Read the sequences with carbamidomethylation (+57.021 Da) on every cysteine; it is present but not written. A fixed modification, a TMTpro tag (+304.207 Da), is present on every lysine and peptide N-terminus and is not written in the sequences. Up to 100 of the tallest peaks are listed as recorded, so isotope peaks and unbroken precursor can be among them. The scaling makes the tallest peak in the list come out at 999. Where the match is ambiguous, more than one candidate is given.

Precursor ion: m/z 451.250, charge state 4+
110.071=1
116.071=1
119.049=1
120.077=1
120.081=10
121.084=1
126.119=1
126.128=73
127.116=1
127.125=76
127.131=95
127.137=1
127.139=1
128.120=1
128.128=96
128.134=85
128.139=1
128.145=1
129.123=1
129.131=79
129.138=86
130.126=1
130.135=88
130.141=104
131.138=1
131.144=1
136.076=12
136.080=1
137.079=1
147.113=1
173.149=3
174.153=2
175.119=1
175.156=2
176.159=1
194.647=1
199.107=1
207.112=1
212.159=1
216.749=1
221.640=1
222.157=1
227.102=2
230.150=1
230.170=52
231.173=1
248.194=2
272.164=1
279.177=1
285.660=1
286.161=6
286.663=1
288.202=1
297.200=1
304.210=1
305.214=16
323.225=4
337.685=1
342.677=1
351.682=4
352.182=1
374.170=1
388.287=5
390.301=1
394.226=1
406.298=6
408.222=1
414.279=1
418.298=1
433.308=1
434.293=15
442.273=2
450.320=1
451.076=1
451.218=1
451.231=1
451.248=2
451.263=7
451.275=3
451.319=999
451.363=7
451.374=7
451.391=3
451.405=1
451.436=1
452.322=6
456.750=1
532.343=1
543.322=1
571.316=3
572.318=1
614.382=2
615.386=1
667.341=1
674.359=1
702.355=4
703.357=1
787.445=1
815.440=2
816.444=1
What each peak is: 614.382 y(2), 442.273 b(1), 221.640 b(1)++, 571.316 b(2), 286.161 b(2)++, 702.355 b(3), 351.682 b(3)++, 815.440 b(4), 408.222 b(4)++, 456.750 b(5)++, 433.308 y(1)-H2O, 434.293 y(1)-NH3, 342.677 b(3)-H2O++, 414.279 a(1), 543.322 a(2), 674.359 a(3), 787.445 a(4), 451.248 parent++++, 374.170 internal PEF, 110.071 immonium H, 120.081 immonium F, 136.076 immonium Y, 305.214 intact tag, 126.119 reporter, 126.128 reporter, 127.125 reporter, 127.131 reporter, 127.137 reporter, 127.139 reporter, 128.128 reporter, 128.134 reporter, 128.139 reporter, 129.131 reporter, 129.138 reporter, 130.135 reporter, 130.141 reporter, 131.138 reporter, 131.144 reporter, 121.084 immonium F 13C, 137.079 immonium Y 13C, 286.663 b(2)++ 13C, 352.182 b(3)++ 13C, 572.318 b(2) 13C, 615.386 y(2) 13C, 703.357 b(3) 13C, 816.444 b(4) 13C
Candidate sequences: {"HEMLPEFYK": "confident"}
Molecular formula: C72[13C]14H130N14[15N]4O21S
Theoretical neutral mass: 1800.9730 Da
Explained intensity: 44%
Backbone bonds with an ion: 6 of 8
From protein: Cullin-associated NEDD8-dissociated protein 1 (CAND1, Q86VP6)
Protein positions: 365-373
Protein's organism: Homo sapiens
Precursor neutral mass: 1800.971 Da
Residues whose order the peaks leave open: E6-F7, Y8-K9

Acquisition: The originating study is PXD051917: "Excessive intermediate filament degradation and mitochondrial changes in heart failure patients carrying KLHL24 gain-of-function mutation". The sample was prepared from Homo sapiens. Cleavage enzyme: trypsin. For these measurements the instrument was Orbitrap Exploris 480 and fragmentation was done by HCD.